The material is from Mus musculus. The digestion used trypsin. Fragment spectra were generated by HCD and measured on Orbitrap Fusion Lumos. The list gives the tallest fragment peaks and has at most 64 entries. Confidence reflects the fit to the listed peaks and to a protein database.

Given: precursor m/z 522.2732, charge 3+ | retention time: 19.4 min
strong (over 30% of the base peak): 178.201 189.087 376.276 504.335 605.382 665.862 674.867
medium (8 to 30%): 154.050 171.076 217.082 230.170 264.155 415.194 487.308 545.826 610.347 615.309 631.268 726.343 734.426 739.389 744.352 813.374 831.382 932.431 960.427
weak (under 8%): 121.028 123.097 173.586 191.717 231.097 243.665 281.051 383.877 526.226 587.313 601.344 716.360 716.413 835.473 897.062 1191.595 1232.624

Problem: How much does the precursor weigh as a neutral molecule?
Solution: Evaluating 3 × (m/z − 1.00728) gives 1563.798 Da.

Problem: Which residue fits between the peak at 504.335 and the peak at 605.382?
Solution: A difference of 101.047 is observed; it matches threonine (T), residue mass 101.048.

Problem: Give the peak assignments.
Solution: 674.867 -> y9(2+) | 189.087 -> a2 | 376.276 -> y1 | 665.862 -> y9-18(2+) | 504.335 -> y2 | 605.382 -> y3 | 217.082 -> b2 | 960.427 -> b8 | 610.347 -> y8(2+) | 487.308 -> y2-17 | 631.268 -> b5 | 230.170 -> intact tag | 734.426 -> y4 | 813.374 -> b7-18 | 545.826 -> y7(2+) | 932.431 -> a8 | 739.389 -> y10(2+) | 831.382 -> b7 | 415.194 -> EER internal | 835.473 -> y5 | 601.344 -> y8-18(2+) | 716.413 -> y4-18 | 231.097 -> TE internal

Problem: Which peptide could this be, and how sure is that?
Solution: SEEERVTETQK(+229.16)
How sure: 99%

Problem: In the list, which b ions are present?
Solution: b2, b5, b7 and b8.

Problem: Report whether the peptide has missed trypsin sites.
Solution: The chain stayed uncut after R5, which makes 1.

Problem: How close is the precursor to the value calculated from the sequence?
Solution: We calculate m/z 522.2720, so the error is +2.2 ppm.

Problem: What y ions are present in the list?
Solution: y1, y2, y3, y4, y5, y7, y8, y9 and y10.